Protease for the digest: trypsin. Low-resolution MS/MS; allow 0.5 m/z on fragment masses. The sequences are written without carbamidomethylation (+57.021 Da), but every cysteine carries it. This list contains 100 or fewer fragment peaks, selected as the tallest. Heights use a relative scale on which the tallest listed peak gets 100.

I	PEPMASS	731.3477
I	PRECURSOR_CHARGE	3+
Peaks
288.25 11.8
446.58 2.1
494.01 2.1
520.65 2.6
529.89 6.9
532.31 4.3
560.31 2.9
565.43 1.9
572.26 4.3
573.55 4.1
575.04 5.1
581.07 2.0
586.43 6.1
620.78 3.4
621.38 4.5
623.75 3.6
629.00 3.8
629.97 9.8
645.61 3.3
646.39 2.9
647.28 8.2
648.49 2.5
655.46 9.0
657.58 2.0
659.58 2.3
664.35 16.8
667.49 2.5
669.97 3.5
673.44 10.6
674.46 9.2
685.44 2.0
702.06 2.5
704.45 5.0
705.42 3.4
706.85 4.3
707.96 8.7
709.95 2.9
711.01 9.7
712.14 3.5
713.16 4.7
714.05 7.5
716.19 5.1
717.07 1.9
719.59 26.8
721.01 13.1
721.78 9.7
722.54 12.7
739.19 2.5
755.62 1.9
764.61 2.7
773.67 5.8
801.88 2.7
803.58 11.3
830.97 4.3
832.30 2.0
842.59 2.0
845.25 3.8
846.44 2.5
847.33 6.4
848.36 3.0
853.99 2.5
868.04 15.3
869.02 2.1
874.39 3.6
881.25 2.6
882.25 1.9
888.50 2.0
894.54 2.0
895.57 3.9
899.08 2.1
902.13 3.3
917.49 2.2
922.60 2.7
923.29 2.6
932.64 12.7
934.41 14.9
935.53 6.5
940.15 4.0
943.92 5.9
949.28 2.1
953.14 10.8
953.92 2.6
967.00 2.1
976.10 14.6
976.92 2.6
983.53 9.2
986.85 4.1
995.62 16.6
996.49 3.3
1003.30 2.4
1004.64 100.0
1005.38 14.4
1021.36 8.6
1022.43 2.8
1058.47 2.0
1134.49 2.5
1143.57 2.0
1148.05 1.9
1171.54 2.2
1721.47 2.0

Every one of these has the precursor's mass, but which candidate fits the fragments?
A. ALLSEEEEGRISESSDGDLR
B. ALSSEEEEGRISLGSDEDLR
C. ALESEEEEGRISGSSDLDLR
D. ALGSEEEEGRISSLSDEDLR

(D)
Matched b and y ions: 9 for A, 11 for B, 11 for C and 28 for D.

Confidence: confident
Annotated peaks: 288.25 -> y2, 532.31 -> y4, 647.28 -> y5, 847.33 -> y7, 934.41 -> y8, 1021.36 -> y9, 1134.49 -> y10, 803.58 -> y14^2, 868.04 -> y15^2, 932.64 -> y16^2, 976.10 -> y17^2, 1004.64 -> y18^2, 707.96 -> y19^3, 845.25 -> b8, 1058.47 -> b10, 1171.54 -> b11, 586.43 -> b11^2, 629.97 -> b12^2, 673.44 -> b13^2, 830.97 -> b16^2, 895.57 -> b17^2, 953.14 -> b18^2, 917.49 -> y8-NH3, 995.62 -> y18-H2O^2, 721.01 -> b14-H2O^2, 846.44 -> b8 iso1, 848.36 -> y7 iso1, 935.53 -> y8 iso1, 1022.43 -> y9 iso1